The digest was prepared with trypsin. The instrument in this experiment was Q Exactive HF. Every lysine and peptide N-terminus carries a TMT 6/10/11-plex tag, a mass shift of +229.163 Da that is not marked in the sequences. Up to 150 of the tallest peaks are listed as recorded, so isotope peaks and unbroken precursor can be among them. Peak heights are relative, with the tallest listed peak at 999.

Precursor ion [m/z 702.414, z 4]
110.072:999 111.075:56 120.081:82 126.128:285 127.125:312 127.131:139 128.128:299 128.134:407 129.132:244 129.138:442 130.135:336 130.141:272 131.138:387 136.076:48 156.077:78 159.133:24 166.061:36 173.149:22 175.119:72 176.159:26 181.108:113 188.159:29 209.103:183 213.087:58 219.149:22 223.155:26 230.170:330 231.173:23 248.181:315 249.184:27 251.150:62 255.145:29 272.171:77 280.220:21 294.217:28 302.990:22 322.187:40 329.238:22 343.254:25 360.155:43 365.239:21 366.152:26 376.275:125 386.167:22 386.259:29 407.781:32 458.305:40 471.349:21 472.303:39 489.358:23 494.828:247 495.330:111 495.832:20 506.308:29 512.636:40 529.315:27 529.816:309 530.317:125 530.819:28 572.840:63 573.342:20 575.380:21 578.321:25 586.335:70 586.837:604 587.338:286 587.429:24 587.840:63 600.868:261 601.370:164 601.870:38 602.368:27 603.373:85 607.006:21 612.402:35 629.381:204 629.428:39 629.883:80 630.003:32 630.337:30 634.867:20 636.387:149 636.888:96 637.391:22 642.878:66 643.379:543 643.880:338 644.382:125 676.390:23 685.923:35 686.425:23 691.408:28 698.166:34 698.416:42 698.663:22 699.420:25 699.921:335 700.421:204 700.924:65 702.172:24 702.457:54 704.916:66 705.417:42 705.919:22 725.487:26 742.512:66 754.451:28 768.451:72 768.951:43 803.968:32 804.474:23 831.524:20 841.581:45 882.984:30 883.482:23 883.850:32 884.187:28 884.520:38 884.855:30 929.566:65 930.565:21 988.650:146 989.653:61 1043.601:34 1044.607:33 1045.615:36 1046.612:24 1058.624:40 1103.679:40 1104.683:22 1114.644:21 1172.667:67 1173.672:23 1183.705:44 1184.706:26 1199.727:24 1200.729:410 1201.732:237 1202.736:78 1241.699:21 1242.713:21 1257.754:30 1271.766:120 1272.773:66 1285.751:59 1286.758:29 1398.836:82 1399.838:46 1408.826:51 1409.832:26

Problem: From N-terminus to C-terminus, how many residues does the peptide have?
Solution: The peptide has 18 residues.

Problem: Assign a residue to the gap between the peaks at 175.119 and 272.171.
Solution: Measured gap 97.052 versus residue mass 97.053: a match to proline (P).

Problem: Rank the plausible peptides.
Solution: KLNEDNLLHAPDFVIKPR
Estimated probability: 99%

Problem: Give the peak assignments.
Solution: y(1) (175.119), y(2) (272.171), y(3) (629.428), y(4) (742.512), y(5) (841.581), y(6) (988.650), y(6)++ (494.828), y(7) (1103.679), y(8) (1200.729), y(8)++ (600.868), y(9) (1271.766), y(9)++ (636.387), y(10) (1408.826), y(10)++ (704.916), b(1) (587.429), b(1)++ (294.217), b(3)++ (407.781), b(4)++ (472.303), b(5) (1058.624), b(5)++ (529.816), b(6) (1172.667), b(6)++ (586.837), b(7) (1285.751), b(7)++ (643.379), b(8) (1398.836), b(8)++ (699.921), b(9)++ (768.451), b(9)+++ (512.636), b(10)++ (803.968), b(12)+++ (607.006), y(2)-NH3 (255.145), y(3)-NH3 (612.402), y(4)-NH3 (725.487), y(8)-NH3 (1183.705), b(6)-NH3++ (578.321), b(7)-NH3++ (634.867), b(8)-NH3++ (691.408), a(7) (1257.754), p-NH3++++ (698.166), HA-CO internal (181.108), HA internal (209.103), PD internal (213.087), LH-CO internal (223.155), LH internal (251.150), LHA internal (322.187), PDF internal (360.155), IK internal (471.349), PDFVIK internal (929.566), immonium H (110.072), immonium F (120.081), tag ion (230.170), reporter (126.128), reporter (127.125), reporter (127.131), reporter (128.128), reporter (128.134), reporter (129.132), reporter (129.138), reporter (130.135), reporter (130.141), reporter (131.138), immonium H isotope (111.075), tag ion isotope (231.173), y(6)++ isotope (495.330), y(6)++ 2nd isotope (495.832), b(5)++ isotope (530.317), b(5)++ 2nd isotope (530.819), b(6)++ isotope (587.338), b(6)++ 2nd isotope (587.840), y(8)++ isotope (601.370), y(8)++ 2nd isotope (601.870), y(8)++ 3rd isotope (602.368), y(9)++ isotope (636.888), y(9)++ 2nd isotope (637.391), b(7)++ isotope (643.880), b(7)++ 2nd isotope (644.382), p-NH3++++ isotope (698.416), p-NH3++++ 2nd isotope (698.663), b(8)++ isotope (700.421), b(8)++ 2nd isotope (700.924), y(10)++ isotope (705.417), y(10)++ 2nd isotope (705.919), b(9)++ isotope (768.951), b(10)++ isotope (804.474), PDFVIK internal isotope (930.565), y(6) isotope (989.653), y(7) isotope (1104.683), b(6) isotope (1173.672), y(8)-NH3 isotope (1184.706), y(8) isotope (1201.732), y(8) 2nd isotope (1202.736), y(9) isotope (1272.773), b(7) isotope (1286.758), b(8) isotope (1399.838), y(10) isotope (1409.832)

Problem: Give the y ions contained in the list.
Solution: y1, y2, y3, y4, y5, y6, y7, y8, y9 and y10.

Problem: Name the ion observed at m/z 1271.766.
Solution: m/z 1271.766 is y(9): the last 9 residues (APDFVIKPR), charge 1+.